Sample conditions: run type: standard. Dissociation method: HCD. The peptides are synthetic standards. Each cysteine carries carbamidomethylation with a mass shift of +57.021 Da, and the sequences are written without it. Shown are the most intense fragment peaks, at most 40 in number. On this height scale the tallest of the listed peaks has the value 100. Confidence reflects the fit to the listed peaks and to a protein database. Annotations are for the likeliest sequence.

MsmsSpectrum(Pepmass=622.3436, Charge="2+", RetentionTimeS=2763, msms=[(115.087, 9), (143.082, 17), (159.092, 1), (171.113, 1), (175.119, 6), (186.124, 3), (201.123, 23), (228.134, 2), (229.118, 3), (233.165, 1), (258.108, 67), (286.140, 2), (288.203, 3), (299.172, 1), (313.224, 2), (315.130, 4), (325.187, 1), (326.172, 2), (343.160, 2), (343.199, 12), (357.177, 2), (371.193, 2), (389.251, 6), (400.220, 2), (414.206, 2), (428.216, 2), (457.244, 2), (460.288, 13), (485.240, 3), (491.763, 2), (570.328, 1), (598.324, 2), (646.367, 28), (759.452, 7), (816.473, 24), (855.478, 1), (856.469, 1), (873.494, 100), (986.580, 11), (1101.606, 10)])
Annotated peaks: 175.119 y1 +R, 288.203 y2 +I, 389.251 y3 +T, 460.288 y4 +A, 646.367 y5 +W, 759.452 y6 +L, 816.473 y7 +G, 873.494 y8 +G, 986.580 y9 +I, 1101.606 y10 +D, 143.082 b2 +AA, 258.108 b3 +D, 371.193 b4 +I, 428.216 b5 +G, 485.240 b6 +G, 598.324 b7 +L, 855.478 y8-H2O, 856.469 y8-NH3, 115.087 a2, 343.199 a4, 400.220 a5, 457.244 a6, 570.328 a7, 171.113 int IG, 201.123 int DI-CO, 228.134 int IGG, 229.118 int DI, 286.140 int DIG, 343.160 int DIGG, 357.177 int ADIG, 159.092 imm. W
Possible sequences:
1. AADIGGLWATIR (confidence 99%)
Mods: none
Elemental formula: C56H90N16O16
Precursor error: +0.5 ppm
Intensity explained: 95%
Bonds covered: 10 of 11
Measured neutral mass: 1242.673 Da